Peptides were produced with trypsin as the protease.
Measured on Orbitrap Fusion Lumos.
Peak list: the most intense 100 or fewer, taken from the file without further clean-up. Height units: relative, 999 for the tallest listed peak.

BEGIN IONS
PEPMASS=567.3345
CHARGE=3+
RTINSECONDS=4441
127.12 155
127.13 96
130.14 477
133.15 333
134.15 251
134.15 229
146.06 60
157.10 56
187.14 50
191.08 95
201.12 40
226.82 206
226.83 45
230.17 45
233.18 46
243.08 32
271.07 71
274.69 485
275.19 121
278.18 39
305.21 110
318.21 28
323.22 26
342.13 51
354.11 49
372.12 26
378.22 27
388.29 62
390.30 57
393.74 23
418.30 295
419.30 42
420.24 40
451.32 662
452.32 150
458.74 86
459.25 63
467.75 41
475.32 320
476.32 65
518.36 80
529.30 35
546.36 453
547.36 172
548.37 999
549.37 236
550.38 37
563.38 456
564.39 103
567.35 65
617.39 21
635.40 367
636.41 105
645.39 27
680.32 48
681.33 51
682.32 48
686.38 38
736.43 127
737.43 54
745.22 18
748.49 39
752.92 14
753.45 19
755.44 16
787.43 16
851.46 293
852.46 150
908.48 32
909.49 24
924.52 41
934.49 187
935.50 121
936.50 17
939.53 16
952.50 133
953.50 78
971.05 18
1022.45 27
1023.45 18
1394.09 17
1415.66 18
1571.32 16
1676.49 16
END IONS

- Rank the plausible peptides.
  [TMTpro]-LGAW[Trp->Kynurenin]DTLSPK[TMTpro], 90%

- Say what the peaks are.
  127.12 reporter
127.13 reporter
130.14 reporter
133.15 reporter
134.15 reporter
134.15 reporter
201.12 internal LS
274.69 y(2)^2
275.19 y(2)^2 13C
305.21 intact tag
318.21 y(3)^2
390.30 a(1)
418.30 b(1)
419.30 b(1) 13C
451.32 y(1)
452.32 y(1) 13C
475.32 b(2)
476.32 b(2) 13C
518.36 a(3)
546.36 b(3)
547.36 b(3) 13C
548.37 y(2)
549.37 y(2) 13C
550.38 y(2) 13C2
617.39 y(3)-18
635.40 y(3)
636.41 y(3) 13C
736.43 b(4)
737.43 b(4) 13C
748.49 y(4)
851.46 b(5)
852.46 b(5) 13C
934.49 b(6)-18
935.50 b(6)-18 13C
936.50 b(6)-18 13C2
952.50 b(6)
953.50 b(6) 13C